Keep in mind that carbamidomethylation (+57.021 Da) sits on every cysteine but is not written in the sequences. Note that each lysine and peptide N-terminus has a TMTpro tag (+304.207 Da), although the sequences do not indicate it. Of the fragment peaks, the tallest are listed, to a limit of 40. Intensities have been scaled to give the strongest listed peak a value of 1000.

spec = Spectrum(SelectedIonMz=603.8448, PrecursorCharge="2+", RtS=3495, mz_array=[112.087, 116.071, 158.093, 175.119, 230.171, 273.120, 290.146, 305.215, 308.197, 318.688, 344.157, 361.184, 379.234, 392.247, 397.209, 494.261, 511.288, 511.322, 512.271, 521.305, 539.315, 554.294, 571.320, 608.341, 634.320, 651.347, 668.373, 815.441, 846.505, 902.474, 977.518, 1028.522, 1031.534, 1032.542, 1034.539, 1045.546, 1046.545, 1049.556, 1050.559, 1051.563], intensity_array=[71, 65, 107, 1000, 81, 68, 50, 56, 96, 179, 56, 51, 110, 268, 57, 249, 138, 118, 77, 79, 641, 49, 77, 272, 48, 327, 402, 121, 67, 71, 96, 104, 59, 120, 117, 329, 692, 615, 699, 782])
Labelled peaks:
mz,ion
112.09,imm R-NH3
158.09,y1-NH3
175.12,y1
273.12,y2-NH3
290.15,y2
305.22,intact tag
308.20,int PPL
344.16,y3-NH3
361.18,y3
379.23,int PPLA
392.25,b1
397.21,int PLAD
494.26,int PPLAD
511.32,a2
521.31,b2-H2O
539.32,b2
554.29,y5-NH3
571.32,y5
651.35,y6-NH3
668.37,y6
815.44,y7
846.51,b5
Best hit: SFPPLADR 0.99
Modifications: only the fixed ones
Calculated monoisotopic mass: 1205.6729 Da
Mass error: +1.8 ppm
Bonds covered: 6 of 7
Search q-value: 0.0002
From protein: DNA-dependent protein kinase catalytic subunit (PRKDC, P78527)
Observed mass: 1205.675 Da
Residues the ladder does not order: P4-L5

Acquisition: Sample details: organism: Homo sapiens; influenza A virus; strain: A549; material: cells; fraction: F13. The sample was digested using trypsin. Peptide fragmentation: HCD.